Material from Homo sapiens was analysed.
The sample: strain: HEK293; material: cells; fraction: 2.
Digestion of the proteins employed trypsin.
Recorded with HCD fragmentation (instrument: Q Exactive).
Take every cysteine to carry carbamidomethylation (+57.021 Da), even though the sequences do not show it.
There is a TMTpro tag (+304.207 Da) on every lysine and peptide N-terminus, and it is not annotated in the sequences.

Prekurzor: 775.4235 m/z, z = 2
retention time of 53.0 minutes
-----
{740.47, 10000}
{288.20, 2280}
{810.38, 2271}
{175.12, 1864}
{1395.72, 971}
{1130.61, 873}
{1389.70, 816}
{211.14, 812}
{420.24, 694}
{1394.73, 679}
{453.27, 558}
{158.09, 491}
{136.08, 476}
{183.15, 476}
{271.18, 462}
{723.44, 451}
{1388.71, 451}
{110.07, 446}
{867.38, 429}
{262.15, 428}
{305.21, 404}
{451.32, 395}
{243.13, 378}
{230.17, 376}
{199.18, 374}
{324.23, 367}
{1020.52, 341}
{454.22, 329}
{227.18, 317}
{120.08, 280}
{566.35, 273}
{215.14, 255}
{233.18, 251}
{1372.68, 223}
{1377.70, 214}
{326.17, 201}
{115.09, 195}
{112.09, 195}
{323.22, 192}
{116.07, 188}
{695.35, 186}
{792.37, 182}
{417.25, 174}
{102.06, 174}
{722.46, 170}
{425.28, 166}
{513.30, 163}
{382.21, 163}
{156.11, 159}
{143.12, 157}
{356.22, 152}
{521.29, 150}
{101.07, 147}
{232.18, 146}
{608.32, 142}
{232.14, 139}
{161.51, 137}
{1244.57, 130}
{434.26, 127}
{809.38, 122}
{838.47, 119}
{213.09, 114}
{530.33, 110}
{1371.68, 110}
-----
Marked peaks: 102.06 imm. E, 112.09 imm. R-NH3, 158.09 y1-NH3, 175.12 y1, 183.15 int PL-CO, 199.18 int LL-CO, 211.14 int PL, 213.09 int DP, 215.14 int LE-CO, 227.18 int LL, 243.13 int LE, 271.18 y2-NH3, 288.20 y2, 305.21 tag ion, 324.23 int PLL, 326.17 int DPL, 356.22 int LLE, 417.25 y3, 420.24 b1, 453.27 int PLLE, 513.30 y4-NH3, 521.29 b2, 530.33 y4, 566.35 int PLLEL, 608.32 b3, 695.35 b4, 722.46 y6-H2O, 723.44 y6-NH3, 740.47 y6, 792.37 b5-H2O, 810.38 b5, 838.47 y7-NH3, 1020.52 b7, 1130.61 y10
Plausible peptides: {"DTSSDPLLELR": 0.99}
Molecular formula: C60[13C]7H113N15[15N]2O24
Calculated monoisotopic mass: 1548.8320 Da
Precursor error: +0.3 ppm
Backbone bonds with an ion: 9 of 10
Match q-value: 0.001
Source protein: WD repeat-containing protein 74 (WDR74, Q6RFH5)
Species: Homo sapiens
Measured neutral mass: 1548.832 Da
Order not shown by the fragments: P6-L7